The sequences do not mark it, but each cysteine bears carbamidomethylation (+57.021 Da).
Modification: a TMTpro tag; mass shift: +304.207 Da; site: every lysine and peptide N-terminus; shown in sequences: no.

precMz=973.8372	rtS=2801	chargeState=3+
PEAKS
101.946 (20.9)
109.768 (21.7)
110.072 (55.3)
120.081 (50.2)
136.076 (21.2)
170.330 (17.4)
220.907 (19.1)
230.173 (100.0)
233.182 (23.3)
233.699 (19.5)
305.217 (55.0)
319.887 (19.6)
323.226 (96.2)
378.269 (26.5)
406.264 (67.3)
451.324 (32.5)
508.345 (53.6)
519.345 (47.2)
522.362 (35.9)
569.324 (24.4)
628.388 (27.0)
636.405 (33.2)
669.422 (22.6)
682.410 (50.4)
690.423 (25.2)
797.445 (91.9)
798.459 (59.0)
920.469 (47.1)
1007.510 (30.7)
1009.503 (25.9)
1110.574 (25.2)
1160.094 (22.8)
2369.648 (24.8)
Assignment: TYIDPDTYEDPSLAVHEFAK (confidence 99%)
Mods: only the fixed ones; Molecular formula: C121[13C]14H201N25[15N]4O42; Calculated mass: 2918.4835 Da; Intensity explained: 50%; Order taken from the database: P5-D6, Y8-H16
Matched peaks:
| m/z | ion |
|---|---|
| 797.45 | b(4) |
| 406.26 | b(1) |
| 798.46 | y(4) |
| 110.07 | H immonium |
| 305.22 | cleaved tag |
| 682.41 | b(3) |
| 120.08 | F immonium |
| 522.36 | y(2) |
| 451.32 | y(1) |
| 378.27 | a(1) |
| 1009.50 | b(6) |
| 1110.57 | b(7) |
| 569.32 | b(2) |
| 669.42 | y(3) |
| 136.08 | Y immonium |

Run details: organism=Mus musculus. Medial prefrontal cortex lysed in SDS buffer with protease inhibitors, reduced with DTT, alkylated with iodoacetamide, acetone precipitated, digested, TMT labelled; LC-MS/MS on Orbitrap Fusion Lumos. Conditions of this sample: material: medial prefrontal cortex. Digestion protease: trypsin. Measurements were performed with Orbitrap Fusion Lumos as the instrument.